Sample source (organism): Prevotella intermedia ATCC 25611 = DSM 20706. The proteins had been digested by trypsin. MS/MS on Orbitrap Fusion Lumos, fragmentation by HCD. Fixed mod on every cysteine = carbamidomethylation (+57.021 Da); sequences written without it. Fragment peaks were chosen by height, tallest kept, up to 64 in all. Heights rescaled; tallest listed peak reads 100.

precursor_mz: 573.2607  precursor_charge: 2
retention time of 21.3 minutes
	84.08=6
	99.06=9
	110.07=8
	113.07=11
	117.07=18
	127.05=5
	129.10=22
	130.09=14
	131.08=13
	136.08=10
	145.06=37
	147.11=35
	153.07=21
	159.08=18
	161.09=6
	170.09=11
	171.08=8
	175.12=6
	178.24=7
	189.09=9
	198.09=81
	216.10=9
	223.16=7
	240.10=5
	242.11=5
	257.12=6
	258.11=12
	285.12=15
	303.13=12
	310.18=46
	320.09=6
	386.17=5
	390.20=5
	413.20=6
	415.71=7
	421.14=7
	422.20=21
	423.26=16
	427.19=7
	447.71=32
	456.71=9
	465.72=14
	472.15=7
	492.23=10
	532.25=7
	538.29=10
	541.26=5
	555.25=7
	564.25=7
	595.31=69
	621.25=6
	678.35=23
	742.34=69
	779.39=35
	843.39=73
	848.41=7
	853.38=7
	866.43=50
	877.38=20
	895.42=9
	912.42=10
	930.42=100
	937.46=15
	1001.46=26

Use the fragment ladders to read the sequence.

With m/z 573.2607 and charge 2+, the precursor has a neutral mass of 1144.507 Da.

y-ion ladder, read starting at the C-terminus, from H2O plus a proton (19.018):
y1 147.11: +128.09 = K
y2 310.18: +163.07 = Y
y3 423.26: +113.08 = L/I
y4 538.29: +115.03 = D
y5 595.31: +57.02 = G
y6 742.34: +147.03 = M(+15.99)
y7 843.39: +101.05 = T
y8 930.42: +87.03 = S
y9 1001.46: +71.04 = A
From: last y ion; to: whole peptide (MH+); difference: 144.05 = a gap (could be G + S, in either order)

Series: b; read from: N-terminus; start: a proton (1.007):
b2 145.06: +144.05 = a gap (could be G + S, in either order)
b3 216.10: +71.04 = A
b4 303.13: +87.03 = S

Combined: (144.05 Da)ASTM[Oxidation]GDLYK. These steps give only the mass of each gap. Read L as L or I.

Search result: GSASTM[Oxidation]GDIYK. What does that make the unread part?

- GS: calculated 144.053, observed 144.05
Peptide mass: 1144.507 Da (calculated).

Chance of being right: 99%
Peak identities: 84.08 -> immonium K-NH3; 117.07 -> a_2; 127.05 -> b_2-H2O; 129.10 -> y_1-H2O; 130.09 -> y_1-NH3; 131.08 -> int SA-CO; 136.08 -> immonium Y; 145.06 -> b_2; 147.11 -> y_1; 159.08 -> int SA; 161.09 -> int ST-CO; 171.08 -> int ST-H2O; 189.09 -> int ST; 198.09 -> b_3-H2O; 216.10 -> b_3; 285.12 -> b_4-H2O; 303.13 -> b_4; 310.18 -> y_2; 320.09 -> int M[Oxidation]GD; 386.17 -> b_5-H2O; 390.20 -> y_7-CH4SO^2; 413.20 -> y_7-H2O^2; 421.14 -> int TM[Oxidation]GD; 422.20 -> y_7^2; 423.26 -> y_3; 456.71 -> y_8-H2O^2; 465.72 -> y_8^2; 492.23 -> y_9-H2O^2; 538.29 -> y_4; 541.26 -> precursor-CH4SO^2; 564.25 -> precursor-H2O^2; 595.31 -> y_5; 678.35 -> y_6-CH4SO; 742.34 -> y_6; 779.39 -> y_7-CH4SO; 843.39 -> y_7; 866.43 -> y_8-CH4SO; 912.42 -> y_8-H2O; 930.42 -> y_8; 937.46 -> y_9-CH4SO; 1001.46 -> y_9